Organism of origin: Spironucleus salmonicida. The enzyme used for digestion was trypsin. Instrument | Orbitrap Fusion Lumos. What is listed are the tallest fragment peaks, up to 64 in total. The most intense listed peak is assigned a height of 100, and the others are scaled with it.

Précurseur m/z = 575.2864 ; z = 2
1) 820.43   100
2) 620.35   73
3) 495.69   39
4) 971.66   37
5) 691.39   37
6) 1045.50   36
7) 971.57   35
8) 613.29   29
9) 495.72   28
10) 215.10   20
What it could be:
#1 NSQEAIFNAR [90%]
Molecular formula: C48H76N16O17
Protein: Uncharacterized protein (SS50377_12940, V6LRU9)
Protein positions: 266-275
Taxon: Spironucleus salmonicida
Residues whose order the peaks leave open: N1-Q3, I6-R10
Peak assignments:
ion	m/z
y7	820.43
y5	620.35
y6	691.39